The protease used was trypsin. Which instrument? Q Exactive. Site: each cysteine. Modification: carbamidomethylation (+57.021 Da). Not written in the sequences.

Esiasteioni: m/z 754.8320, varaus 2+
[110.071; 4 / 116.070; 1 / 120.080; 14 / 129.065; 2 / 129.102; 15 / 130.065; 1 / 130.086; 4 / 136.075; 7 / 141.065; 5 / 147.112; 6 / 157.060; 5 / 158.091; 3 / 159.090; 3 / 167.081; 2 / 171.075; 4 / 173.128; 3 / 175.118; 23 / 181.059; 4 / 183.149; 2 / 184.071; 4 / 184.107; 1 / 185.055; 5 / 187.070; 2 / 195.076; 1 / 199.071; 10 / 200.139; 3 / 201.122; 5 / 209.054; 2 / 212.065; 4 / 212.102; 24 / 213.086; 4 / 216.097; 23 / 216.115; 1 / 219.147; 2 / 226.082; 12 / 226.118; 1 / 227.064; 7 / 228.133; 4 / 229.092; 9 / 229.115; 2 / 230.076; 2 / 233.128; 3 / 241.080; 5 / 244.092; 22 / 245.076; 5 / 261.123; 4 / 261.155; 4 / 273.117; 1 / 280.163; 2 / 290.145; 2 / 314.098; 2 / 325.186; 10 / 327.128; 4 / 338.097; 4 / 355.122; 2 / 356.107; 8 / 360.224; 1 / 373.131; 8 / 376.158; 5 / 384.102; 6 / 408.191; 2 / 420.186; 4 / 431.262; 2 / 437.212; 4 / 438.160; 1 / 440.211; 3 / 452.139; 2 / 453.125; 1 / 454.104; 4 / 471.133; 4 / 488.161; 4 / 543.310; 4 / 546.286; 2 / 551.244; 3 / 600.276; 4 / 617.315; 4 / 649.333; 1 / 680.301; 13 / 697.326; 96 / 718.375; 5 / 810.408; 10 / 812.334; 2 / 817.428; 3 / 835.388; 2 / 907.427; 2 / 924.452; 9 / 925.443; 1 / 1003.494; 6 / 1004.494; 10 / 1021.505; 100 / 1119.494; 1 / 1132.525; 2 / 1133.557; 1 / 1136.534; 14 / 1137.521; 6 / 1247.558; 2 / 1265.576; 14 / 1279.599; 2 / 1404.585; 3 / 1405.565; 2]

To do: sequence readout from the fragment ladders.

Given a precursor m/z of 754.8320 and a charge of 2+, the neutral mass equals 1507.649 Da.

y-ion series, C-terminus onward, starting at 19.018 (water plus a proton):
y1 175.118: +156.100 = R
y2 290.145: +115.027 = D
y3 437.212: +147.067 = F
y4 600.276: +163.064 = Y
y5 697.326: +97.050 = P
y6 810.408: +113.082 = L/I
y7 924.452: +114.044 = N
y8 1021.505: +97.053 = P
y9 1136.534: +115.029 = D
y10 1265.576: +129.042 = E
From the last y ion to the intact peptide (MH+): 243.08 = maybe D + Q, or E + N; order not shown

b ladder from the N-terminus, baseline proton = 1.007:
b2 244.092: +243.085 = maybe D + Q, or E + N, or G + W; order not shown
b3 373.131: +129.039 = E
b4 488.161: +115.030 = D
b(n) 812.334: +324.173 = unidentified residues

Together the steps give [gap 243.085]EDPNLPYFDR, with each open stretch written as its mass. Each L may be isoleucine.

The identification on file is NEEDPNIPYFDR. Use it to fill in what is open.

The gap of 243.085 is NE, calculated 243.086.
The whole peptide comes to 1507.658 Da, against 1507.649 measured.

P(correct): 90%
Ions assigned: 120.080 [F immonium], 136.075 [Y immonium], 158.091 [y1-NH3], 175.118 [y1], 184.107 [PN-CO internal], 200.139 [NI-CO internal], 212.102 [PN internal], 213.086 [DP internal], 216.097 [a2], 226.082 [b2-H2O], 227.064 [b2-NH3], 228.133 [NI internal], 233.128 [PY-CO internal], 244.092 [b2], 245.076 [ED internal], 261.123 [PY internal], 273.117 [y2-NH3], 290.145 [y2], 325.186 [PNI internal], 327.128 [DPN internal], 355.122 [b3-H2O], 356.107 [b3-NH3], 373.131 [b3], 408.191 [PYF internal], 420.186 [y3-NH3], 437.212 [y3], 440.211 [DPNI internal], 471.133 [b4-NH3], 488.161 [b4], 600.276 [y4], 680.301 [y5-NH3], 697.326 [y5], 810.408 [y6], 812.334 [b7], 907.427 [y7-NH3], 924.452 [y7], 1003.494 [y8-H2O], 1021.505 [y8], 1119.494 [y9-NH3], 1136.534 [y9], 1247.558 [y10-H2O], 1265.576 [y10]